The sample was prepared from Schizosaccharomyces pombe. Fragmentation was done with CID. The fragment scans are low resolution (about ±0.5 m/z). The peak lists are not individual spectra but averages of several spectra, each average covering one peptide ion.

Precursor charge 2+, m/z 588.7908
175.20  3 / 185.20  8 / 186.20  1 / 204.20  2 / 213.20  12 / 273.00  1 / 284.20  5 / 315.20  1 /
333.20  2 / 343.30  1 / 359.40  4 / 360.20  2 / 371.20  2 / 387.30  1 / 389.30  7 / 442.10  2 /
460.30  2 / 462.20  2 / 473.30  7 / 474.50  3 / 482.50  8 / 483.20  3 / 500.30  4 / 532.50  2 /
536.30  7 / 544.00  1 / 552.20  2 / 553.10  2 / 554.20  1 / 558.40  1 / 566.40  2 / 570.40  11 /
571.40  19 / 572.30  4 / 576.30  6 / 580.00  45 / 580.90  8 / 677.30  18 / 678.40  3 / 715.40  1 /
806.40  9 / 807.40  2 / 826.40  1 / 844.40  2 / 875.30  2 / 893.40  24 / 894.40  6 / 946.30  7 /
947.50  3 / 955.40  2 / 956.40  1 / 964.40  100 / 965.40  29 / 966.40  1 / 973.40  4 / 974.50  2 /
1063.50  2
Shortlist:
1. IVASETNEEGK, 99%
Modified residues: none
Calculated monoisotopic mass: 1175.5670 Da
Intensity explained: 71%
Source protein: Chromodomain helicase hrp1 (hrp1, Q9US25)
Residues: 309-319
Species: Schizosaccharomyces pombe
Explained peaks: y9 (964.40); precursor-18(2+) (580.00); y9 iso1 (965.40); y8 (893.40); y6 (677.30); b2 (213.20); y7 (806.40); a2 (185.20); y5 (576.30); y8 iso1 (894.40); b3 (284.20); b9 (973.40); b5 (500.30); y6 iso1 (678.40); b9-18 (955.40); y2 (204.20); y4 (462.20); y10(2+) (532.50); y10 (1063.50); y3 (333.20); b8 (844.40); b9 iso1 (974.50); y7 iso1 (807.40); b7 (715.40)